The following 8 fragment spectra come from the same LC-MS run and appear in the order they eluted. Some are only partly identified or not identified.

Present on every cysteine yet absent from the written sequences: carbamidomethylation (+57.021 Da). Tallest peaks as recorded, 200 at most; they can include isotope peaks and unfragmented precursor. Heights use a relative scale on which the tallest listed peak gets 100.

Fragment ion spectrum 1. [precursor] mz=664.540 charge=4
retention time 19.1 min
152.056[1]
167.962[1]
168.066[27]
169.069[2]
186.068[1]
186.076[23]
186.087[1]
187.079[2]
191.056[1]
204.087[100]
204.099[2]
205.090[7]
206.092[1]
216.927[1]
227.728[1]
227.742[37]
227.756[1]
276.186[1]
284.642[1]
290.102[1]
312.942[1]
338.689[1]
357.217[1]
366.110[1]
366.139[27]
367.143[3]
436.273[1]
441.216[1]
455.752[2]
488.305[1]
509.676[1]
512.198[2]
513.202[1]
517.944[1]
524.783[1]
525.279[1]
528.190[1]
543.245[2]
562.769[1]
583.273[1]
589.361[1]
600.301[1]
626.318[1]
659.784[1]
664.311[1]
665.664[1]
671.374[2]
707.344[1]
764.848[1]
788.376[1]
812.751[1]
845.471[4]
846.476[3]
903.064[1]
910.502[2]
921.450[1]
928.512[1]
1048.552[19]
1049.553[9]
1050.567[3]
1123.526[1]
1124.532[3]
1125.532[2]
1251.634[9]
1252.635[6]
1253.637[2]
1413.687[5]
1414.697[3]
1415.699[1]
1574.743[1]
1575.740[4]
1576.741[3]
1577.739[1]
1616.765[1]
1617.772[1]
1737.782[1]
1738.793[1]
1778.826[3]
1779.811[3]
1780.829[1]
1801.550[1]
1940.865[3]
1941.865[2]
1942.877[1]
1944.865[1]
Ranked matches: unidentified
Measured neutral mass: 2654.131 Da

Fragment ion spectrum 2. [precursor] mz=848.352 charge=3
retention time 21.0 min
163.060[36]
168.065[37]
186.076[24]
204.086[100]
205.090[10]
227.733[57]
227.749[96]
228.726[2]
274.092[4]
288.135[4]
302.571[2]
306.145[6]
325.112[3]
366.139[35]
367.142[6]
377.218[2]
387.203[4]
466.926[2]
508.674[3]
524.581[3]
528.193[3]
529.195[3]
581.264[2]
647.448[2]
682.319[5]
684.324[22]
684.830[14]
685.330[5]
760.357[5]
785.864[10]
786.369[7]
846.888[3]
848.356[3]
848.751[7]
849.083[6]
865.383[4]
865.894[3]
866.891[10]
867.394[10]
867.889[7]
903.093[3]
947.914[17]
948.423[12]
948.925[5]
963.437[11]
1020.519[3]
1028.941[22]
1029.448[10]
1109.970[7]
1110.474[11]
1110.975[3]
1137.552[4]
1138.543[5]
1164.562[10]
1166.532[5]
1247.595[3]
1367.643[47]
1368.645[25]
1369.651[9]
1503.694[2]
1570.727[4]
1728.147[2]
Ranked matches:
* FGTVPN(HexNAc2Hex6)GSTER - 90%
Share of listed intensity explained: 61%; Measured neutral mass: 2542.034 Da
Fragment matches:
306.145	b3
760.357	b8
288.135	b3-H2O
387.203	b4-H2O
168.065	HexNAc-2H2O oxonium
186.076	HexNAc-H2O oxonium
204.086	HexNAc oxonium
366.139	HexHexNAc oxonium
528.193	Hex2HexNAc oxonium
684.324	Y1++
785.864	Y2++
866.891	Y3++
947.914	Y4++
1028.941	Y5++
1164.562	Y0
1367.643	Y1
1570.727	Y2
848.356	parent+++
205.090	HexNAc oxonium M+1
367.142	HexHexNAc oxonium M+1
684.830	Y1++ M+1
685.330	Y1++ M+2
786.369	Y2++ M+1
867.394	Y3++ M+1
867.889	Y3++ M+2
948.423	Y4++ M+1
948.925	Y4++ M+2
1029.448	Y5++ M+1
1368.645	Y1 M+1
1369.651	Y1 M+2

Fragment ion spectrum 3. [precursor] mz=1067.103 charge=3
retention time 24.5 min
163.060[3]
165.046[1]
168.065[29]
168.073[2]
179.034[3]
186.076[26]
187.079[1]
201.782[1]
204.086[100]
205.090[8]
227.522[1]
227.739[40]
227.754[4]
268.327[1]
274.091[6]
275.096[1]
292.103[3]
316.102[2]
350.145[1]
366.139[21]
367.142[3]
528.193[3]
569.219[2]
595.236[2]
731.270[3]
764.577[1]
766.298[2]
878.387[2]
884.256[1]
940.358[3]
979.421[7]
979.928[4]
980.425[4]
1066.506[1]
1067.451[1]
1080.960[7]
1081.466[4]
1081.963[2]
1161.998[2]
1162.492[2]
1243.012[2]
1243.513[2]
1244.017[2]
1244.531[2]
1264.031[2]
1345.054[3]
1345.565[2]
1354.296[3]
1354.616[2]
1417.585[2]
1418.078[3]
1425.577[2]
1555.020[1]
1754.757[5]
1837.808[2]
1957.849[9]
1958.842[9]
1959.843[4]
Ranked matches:
* GAVSILCNSSGNCQCK, glycosylated (about 1445 Da of glycan, composition uncertain) - 90%
Measured neutral mass: 3198.287 Da
Fragment matches:
595.236	y4
766.298	y6
940.358	y8
168.065	HexNAc-2H2O oxonium
186.076	HexNAc-H2O oxonium
204.086	HexNAc oxonium
366.139	HexHexNAc oxonium
528.193	Hex2HexNAc oxonium
979.421	Y1++
1080.960	Y2++
1161.998	Y3++
1243.012	Y4++
1754.757	Y0
1957.849	Y1
187.079	HexNAc-H2O oxonium M+1
205.090	HexNAc oxonium M+1
367.142	HexHexNAc oxonium M+1
979.928	Y1++ M+1
980.425	Y1++ M+2
1081.466	Y2++ M+1
1081.963	Y2++ M+2
1162.492	Y3++ M+1
1243.513	Y4++ M+1
1244.017	Y4++ M+2
1958.842	Y1 M+1
1959.843	Y1 M+2

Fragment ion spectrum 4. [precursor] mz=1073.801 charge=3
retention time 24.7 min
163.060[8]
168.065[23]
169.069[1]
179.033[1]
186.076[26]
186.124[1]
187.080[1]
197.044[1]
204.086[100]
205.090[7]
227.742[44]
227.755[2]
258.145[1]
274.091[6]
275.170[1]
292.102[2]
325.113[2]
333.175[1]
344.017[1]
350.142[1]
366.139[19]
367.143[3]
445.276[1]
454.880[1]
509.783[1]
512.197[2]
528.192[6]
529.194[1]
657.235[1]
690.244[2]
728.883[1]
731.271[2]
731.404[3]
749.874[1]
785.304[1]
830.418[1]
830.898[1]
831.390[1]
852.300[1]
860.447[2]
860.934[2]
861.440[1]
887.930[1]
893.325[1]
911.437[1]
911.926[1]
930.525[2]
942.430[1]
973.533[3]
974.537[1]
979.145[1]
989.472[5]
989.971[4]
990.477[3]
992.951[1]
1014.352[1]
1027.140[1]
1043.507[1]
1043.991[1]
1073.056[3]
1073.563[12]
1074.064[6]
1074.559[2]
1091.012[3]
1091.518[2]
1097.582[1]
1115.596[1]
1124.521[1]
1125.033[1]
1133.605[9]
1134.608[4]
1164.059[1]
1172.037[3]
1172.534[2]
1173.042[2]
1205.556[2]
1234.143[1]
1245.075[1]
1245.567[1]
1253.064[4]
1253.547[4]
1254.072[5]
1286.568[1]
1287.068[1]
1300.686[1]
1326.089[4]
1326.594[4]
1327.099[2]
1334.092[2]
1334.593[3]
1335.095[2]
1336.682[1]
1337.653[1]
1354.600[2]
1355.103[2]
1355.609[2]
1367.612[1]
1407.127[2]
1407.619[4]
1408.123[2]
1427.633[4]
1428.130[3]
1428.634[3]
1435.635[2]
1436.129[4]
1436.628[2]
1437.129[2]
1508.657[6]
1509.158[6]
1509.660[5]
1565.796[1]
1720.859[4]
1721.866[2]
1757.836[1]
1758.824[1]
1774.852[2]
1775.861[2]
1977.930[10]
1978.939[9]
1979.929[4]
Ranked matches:
* SNGSENNVLESQAGIQK with an N-glycan of about 1445 Da, composition not settled - 90%
Measured neutral mass: 3218.381 Da
Fragment matches:
445.276	y4
731.404	y7
860.447	y8
973.533	y9
1300.686	y12
168.065	HexNAc-2H2O oxonium
186.076	HexNAc-H2O oxonium
204.086	HexNAc oxonium
366.139	HexHexNAc oxonium
512.197	HexHexNAcFuc oxonium
528.192	Hex2HexNAc oxonium
887.930	Y0++
989.472	Y1++
1091.012	Y2++
1172.037	Y3++
1253.064	Y4++
1334.092	Y5++
1774.852	Y0
1977.930	Y1
169.069	HexNAc-2H2O oxonium M+1
187.080	HexNAc-H2O oxonium M+1
205.090	HexNAc oxonium M+1
367.143	HexHexNAc oxonium M+1
529.194	Hex2HexNAc oxonium M+1
974.537	y9 M+1
989.971	Y1++ M+1
990.477	Y1++ M+2
1091.518	Y2++ M+1
1172.534	Y3++ M+1
1173.042	Y3++ M+2
1334.593	Y5++ M+1
1335.095	Y5++ M+2
1775.861	Y0 M+1
1978.939	Y1 M+1
1979.929	Y1 M+2

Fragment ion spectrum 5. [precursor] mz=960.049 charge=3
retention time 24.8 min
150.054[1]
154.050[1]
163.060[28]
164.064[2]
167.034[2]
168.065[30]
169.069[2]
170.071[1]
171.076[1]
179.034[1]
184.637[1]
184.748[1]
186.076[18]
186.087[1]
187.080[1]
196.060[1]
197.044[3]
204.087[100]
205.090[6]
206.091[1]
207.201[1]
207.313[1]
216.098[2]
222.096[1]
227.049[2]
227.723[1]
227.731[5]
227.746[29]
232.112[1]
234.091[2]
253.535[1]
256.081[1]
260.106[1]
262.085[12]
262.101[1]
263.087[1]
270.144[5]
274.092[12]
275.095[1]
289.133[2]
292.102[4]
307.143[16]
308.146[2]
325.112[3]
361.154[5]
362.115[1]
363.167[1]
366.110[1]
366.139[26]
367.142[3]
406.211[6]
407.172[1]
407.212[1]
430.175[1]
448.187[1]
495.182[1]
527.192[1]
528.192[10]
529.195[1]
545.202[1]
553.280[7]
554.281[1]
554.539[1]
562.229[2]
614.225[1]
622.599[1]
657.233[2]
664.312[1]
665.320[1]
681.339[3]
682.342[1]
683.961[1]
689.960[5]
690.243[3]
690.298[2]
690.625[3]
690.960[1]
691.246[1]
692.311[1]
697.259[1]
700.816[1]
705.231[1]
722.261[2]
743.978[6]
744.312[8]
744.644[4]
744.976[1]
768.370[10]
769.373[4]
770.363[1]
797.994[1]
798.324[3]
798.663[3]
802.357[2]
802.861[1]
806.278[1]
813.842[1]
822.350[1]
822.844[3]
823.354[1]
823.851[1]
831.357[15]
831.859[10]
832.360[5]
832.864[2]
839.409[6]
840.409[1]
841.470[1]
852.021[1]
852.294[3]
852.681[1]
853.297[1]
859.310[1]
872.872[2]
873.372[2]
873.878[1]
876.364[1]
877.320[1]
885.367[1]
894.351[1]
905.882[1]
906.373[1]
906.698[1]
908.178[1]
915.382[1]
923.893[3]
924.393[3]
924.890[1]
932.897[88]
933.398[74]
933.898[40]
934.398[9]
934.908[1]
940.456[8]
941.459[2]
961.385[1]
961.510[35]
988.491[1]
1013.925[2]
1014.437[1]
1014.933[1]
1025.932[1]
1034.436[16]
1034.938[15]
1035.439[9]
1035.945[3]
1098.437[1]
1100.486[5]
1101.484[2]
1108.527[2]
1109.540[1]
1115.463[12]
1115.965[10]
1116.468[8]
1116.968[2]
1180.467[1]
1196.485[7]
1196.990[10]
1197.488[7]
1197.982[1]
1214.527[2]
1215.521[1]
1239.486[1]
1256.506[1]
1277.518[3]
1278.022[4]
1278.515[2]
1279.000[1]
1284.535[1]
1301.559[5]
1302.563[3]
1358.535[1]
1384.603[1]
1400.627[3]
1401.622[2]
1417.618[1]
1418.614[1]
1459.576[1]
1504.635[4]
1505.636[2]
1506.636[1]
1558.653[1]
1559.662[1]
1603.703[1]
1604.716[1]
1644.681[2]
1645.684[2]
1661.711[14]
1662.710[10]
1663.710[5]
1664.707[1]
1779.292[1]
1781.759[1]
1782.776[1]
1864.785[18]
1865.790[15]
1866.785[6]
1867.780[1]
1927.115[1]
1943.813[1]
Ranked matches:
* TCVSNCTASQFVCK, glycosylated (about 1216 Da of glycan, composition uncertain) - 90%
Measured neutral mass: 2877.125 Da
Fragment matches:
307.143	y2
406.211	y3
553.280	y4
681.339	y5
768.370	y6
839.409	y7
940.456	y8
1100.486	y9
1214.527	y10
1301.559	y11
1400.627	y12
262.085	b2
361.154	b3
448.187	b4
562.229	b5
722.261	b6
1256.506	b11
289.133	y2-H2O
430.175	b4-H2O
234.091	a2
168.065	HexNAc-2H2O oxonium
186.076	HexNAc-H2O oxonium
204.087	HexNAc oxonium
366.139	HexHexNAc oxonium
528.192	Hex2HexNAc oxonium
689.960	Y2+++
743.978	Y3+++
797.994	Y4+++
831.357	Y0++
932.897	Y1++
1034.436	Y2++
1115.463	Y3++
1196.485	Y4++
1277.518	Y5++
1661.711	Y0
1864.785	Y1
216.098	SQ internal
232.112	CV-CO internal
260.106	CV internal
362.115	SNC internal
363.167	SQF internal
407.172	FVC internal
169.069	HexNAc-2H2O oxonium M+1
187.080	HexNAc-H2O oxonium M+1
205.090	HexNAc oxonium M+1
206.091	HexNAc oxonium M+2
263.087	b2 M+1
308.146	y2 M+1
367.142	HexHexNAc oxonium M+1
407.212	y3 M+1
529.195	Hex2HexNAc oxonium M+1
554.281	y4 M+1
682.342	y5 M+1
690.298	Y2+++ M+1
744.312	Y3+++ M+1
744.644	Y3+++ M+2
744.976	Y3+++ M+3
769.373	y6 M+1
798.324	Y4+++ M+1
798.663	Y4+++ M+2
831.859	Y0++ M+1
832.360	Y0++ M+2
832.864	Y0++ M+3
840.409	y7 M+1
933.398	Y1++ M+1
933.898	Y1++ M+2
934.398	Y1++ M+3
941.459	y8 M+1
1034.938	Y2++ M+1
1035.439	Y2++ M+2
1035.945	Y2++ M+3
1101.484	y9 M+1
1115.965	Y3++ M+1
1116.468	Y3++ M+2
1116.968	Y3++ M+3
1196.990	Y4++ M+1
1197.488	Y4++ M+2
1197.982	Y4++ M+3
1215.521	y10 M+1
1278.022	Y5++ M+1
1278.515	Y5++ M+2
1302.563	y11 M+1
1401.622	y12 M+1
1662.710	Y0 M+1
1663.710	Y0 M+2
1664.707	Y0 M+3
1865.790	Y1 M+1
1866.785	Y1 M+2
1867.780	Y1 M+3

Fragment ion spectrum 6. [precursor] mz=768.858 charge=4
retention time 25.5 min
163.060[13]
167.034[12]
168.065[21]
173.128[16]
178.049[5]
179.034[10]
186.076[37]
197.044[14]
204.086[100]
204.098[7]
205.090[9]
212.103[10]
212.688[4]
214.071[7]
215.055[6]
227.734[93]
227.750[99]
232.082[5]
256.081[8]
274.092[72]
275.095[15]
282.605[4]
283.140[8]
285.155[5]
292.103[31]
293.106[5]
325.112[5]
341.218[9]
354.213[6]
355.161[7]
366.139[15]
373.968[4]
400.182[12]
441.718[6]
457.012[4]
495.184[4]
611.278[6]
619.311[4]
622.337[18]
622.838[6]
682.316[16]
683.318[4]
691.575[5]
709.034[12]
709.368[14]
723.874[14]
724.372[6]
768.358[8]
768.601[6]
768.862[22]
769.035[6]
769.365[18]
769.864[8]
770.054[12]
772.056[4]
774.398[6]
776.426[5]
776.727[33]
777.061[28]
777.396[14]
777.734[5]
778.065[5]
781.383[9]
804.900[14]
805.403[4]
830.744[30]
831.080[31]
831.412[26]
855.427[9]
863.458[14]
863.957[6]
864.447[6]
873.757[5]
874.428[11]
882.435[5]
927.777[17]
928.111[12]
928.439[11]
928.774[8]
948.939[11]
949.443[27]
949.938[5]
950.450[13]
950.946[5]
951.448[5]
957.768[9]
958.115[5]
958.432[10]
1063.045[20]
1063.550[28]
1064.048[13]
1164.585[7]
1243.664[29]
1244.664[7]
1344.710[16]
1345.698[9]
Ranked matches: no reliable match
Measured neutral mass: 3071.403 Da

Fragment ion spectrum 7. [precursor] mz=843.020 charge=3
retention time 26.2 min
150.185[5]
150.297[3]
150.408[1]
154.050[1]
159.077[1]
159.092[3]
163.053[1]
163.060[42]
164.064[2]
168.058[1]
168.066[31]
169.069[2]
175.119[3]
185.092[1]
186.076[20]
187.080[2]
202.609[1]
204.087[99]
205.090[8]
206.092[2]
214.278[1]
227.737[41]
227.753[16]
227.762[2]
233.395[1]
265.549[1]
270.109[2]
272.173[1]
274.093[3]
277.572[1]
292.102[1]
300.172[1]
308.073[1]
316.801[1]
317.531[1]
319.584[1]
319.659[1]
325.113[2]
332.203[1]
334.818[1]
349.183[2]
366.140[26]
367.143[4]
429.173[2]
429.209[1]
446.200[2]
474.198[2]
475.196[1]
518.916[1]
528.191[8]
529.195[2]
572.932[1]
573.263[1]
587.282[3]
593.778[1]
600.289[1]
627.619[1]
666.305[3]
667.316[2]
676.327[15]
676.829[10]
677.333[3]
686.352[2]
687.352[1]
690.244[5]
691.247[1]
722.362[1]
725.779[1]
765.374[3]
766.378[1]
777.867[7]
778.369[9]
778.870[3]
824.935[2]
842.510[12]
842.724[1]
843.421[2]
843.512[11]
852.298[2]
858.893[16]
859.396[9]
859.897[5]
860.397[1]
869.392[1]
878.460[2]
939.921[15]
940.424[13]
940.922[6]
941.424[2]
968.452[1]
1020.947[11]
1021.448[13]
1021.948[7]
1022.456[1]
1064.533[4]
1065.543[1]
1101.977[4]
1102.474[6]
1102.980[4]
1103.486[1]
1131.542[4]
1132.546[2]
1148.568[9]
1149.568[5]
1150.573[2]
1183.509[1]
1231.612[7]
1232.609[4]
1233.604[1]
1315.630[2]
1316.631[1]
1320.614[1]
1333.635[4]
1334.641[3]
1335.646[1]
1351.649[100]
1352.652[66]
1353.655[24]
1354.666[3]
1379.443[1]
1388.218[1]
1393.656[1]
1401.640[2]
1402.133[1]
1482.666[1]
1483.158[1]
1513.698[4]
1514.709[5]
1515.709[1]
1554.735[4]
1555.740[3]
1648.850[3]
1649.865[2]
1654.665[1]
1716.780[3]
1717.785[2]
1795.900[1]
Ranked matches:
* GTEWLVNSSR, glycosylated (about 1378 Da of glycan, composition uncertain) - 90%
Measured neutral mass: 2526.038 Da
Fragment matches:
175.119	y1
349.183	y3
159.077	b2
474.198	b4
587.282	b5
686.352	b6
446.200	y4-NH3
270.109	b3-H2O
168.066	HexNAc-2H2O oxonium
186.076	HexNAc-H2O oxonium
204.087	HexNAc oxonium
366.140	HexHexNAc oxonium
528.191	Hex2HexNAc oxonium
676.327	Y1++
777.867	Y2++
858.893	Y3++
939.921	Y4++
1020.947	Y5++
1148.568	Y0
1351.649	Y1
1554.735	Y2
1716.780	Y3
272.173	WL-CO internal
300.172	WL internal
159.092	immonium W
169.069	HexNAc-2H2O oxonium M+1
187.080	HexNAc-H2O oxonium M+1
205.090	HexNAc oxonium M+1
206.092	HexNAc oxonium M+2
367.143	HexHexNAc oxonium M+1
475.196	b4 M+1
529.195	Hex2HexNAc oxonium M+1
676.829	Y1++ M+1
677.333	Y1++ M+2
687.352	b6 M+1
778.369	Y2++ M+1
778.870	Y2++ M+2
859.396	Y3++ M+1
859.897	Y3++ M+2
860.397	Y3++ M+3
940.424	Y4++ M+1
940.922	Y4++ M+2
941.424	Y4++ M+3
1021.448	Y5++ M+1
1021.948	Y5++ M+2
1022.456	Y5++ M+3
1149.568	Y0 M+1
1150.573	Y0 M+2
1352.652	Y1 M+1
1353.655	Y1 M+2
1354.666	Y1 M+3
1555.740	Y2 M+1
1717.785	Y3 M+1

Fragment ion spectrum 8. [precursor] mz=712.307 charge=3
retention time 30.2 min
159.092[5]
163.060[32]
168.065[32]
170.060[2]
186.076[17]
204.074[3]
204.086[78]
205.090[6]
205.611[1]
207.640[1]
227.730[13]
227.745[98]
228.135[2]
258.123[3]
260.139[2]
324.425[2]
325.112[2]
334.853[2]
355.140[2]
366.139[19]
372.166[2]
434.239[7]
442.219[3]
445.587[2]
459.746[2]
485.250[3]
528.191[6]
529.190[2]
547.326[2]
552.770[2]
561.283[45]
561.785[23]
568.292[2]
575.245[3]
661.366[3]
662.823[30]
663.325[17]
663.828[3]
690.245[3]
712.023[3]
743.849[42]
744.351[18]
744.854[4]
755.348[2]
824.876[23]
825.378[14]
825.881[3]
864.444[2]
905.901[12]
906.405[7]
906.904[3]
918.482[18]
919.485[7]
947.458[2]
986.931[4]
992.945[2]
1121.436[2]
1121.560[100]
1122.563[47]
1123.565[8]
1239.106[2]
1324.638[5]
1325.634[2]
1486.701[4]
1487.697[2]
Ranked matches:
* WAN(HexNAc2Hex5)ITWK - 90%
Share of listed intensity explained: 78%; Measured neutral mass: 2133.899 Da
Fragment matches:
434.239	y3
547.326	y4
661.366	y5
258.123	b2
372.166	b3
485.250	b4
355.140	b3-NH3
568.292	b5-H2O
755.348	b6-NH3
168.065	HexNAc-2H2O oxonium
186.076	HexNAc-H2O oxonium
204.086	HexNAc oxonium
366.139	HexHexNAc oxonium
442.219	Y2+++
459.746	Y0++
528.191	Hex2HexNAc oxonium
561.283	Y1++
662.823	Y2++
743.849	Y3++
824.876	Y4++
905.901	Y5++
918.482	Y0
1121.560	Y1
1324.638	Y2
1486.701	Y3
228.135	NI internal
159.092	immonium W
205.090	HexNAc oxonium M+1
529.190	Hex2HexNAc oxonium M+1
561.785	Y1++ M+1
663.325	Y2++ M+1
663.828	Y2++ M+2
744.351	Y3++ M+1
744.854	Y3++ M+2
825.378	Y4++ M+1
825.881	Y4++ M+2
906.405	Y5++ M+1
906.904	Y5++ M+2
919.485	Y0 M+1
1122.563	Y1 M+1
1123.565	Y1 M+2
1325.634	Y2 M+1
1487.697	Y3 M+1

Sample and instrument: Cleavage enzyme: trypsin. The fragments were produced by HCD.